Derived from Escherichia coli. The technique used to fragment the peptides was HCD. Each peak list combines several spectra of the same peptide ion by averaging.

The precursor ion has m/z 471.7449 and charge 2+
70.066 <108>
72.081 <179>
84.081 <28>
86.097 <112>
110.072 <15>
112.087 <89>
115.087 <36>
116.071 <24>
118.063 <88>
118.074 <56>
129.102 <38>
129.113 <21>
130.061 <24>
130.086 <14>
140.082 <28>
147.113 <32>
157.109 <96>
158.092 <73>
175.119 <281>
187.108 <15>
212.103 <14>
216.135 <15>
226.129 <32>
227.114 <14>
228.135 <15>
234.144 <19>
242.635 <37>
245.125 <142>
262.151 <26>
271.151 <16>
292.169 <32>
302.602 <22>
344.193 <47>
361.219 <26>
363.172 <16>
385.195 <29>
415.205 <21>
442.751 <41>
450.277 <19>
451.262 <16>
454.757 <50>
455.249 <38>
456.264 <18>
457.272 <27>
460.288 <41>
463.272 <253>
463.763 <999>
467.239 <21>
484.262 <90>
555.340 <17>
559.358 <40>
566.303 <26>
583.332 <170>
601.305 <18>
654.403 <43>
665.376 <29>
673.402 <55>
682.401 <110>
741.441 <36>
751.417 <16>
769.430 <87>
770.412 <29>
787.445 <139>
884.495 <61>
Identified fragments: 147.113 [y1], 234.144 [y2], 601.305 [y5], 415.205 [y7++], 228.135 [b2], 129.102 [y1-H2O], 130.086 [y1-NH3], 216.135 [y2-H2O], 72.081 [immonium V], 84.081 [immonium K-NH3], 86.097 [immonium L/I], 110.072 [immonium H]
Possible sequences: {"LNNHMVSK": 0.90}
Modifications: none